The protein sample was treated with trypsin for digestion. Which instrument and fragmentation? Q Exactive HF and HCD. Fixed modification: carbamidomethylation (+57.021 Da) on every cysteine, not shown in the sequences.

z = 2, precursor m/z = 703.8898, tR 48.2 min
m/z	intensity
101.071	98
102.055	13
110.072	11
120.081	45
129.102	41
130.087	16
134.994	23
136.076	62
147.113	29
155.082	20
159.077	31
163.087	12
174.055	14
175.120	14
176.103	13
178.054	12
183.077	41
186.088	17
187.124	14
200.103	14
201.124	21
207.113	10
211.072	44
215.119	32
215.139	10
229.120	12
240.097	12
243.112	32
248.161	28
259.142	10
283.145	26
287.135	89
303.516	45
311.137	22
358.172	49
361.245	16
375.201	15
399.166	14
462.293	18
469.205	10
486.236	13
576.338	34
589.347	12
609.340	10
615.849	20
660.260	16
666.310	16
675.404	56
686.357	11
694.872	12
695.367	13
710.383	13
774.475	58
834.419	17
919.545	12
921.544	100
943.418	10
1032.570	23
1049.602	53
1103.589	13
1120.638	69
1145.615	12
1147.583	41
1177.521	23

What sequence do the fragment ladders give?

The precursor m/z of 703.8898 at charge 2+ translates to a neutral mass of 1405.765 Da.

y ladder as read from the C-terminus, with water plus a proton (19.018) as the base:
y1 147.113: +128.095 = K
y2 248.161: +101.048 = T
y3 361.245: +113.084 = L/I
y4 462.293: +101.048 = T
y5 576.338: +114.045 = N
y6 675.404: +99.066 = V
y7 774.475: +99.071 = V
y8 921.544: +147.069 = F
y9 1049.602: +128.058 = Q
y10 1120.638: +71.036 = A
Remainder from the last y ion to MH+: 286.13 = an unassigned stretch

b ions read from the N-terminal end; the starting point is a proton (1.007):
b2 159.077: +158.070 = a gap that may be A + S, or G + T (this step gives no order)
b3 287.135: +128.058 = Q
b4 358.172: +71.037 = A
b5 486.236: +128.064 = Q

Combined: [158.070 Da]QAQFVVNTLTK. These steps give only the mass of each gap. Mass does not tell L from I, so L stands for either.

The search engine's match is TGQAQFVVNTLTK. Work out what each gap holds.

TG accounts for the 158.070 gap (calc. 158.069).
Total: 1405.757 Da calculated, 1405.765 Da from the precursor.

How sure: 0.99
Fragment assignments: 147.11 y1 | 248.16 y2 | 361.25 y3 | 462.29 y4 | 576.34 y5 | 675.40 y6 | 774.48 y7 | 921.54 y8 | 1049.60 y9 | 1120.64 y10 | 159.08 b2 | 287.14 b3 | 358.17 b4 | 486.24 b5 | 129.10 y1-H2O | 130.09 y1-NH3 | 1032.57 y9-NH3 | 615.85 y11-H2O^2 | 469.21 b5-NH3 | 259.14 a3 | 695.37 parent-NH3^2 | 186.09 int(GQ) | 200.10 int(QA) | 215.14 int(TL) | 375.20 int(QFV) | 101.07 imm. Q | 120.08 imm. F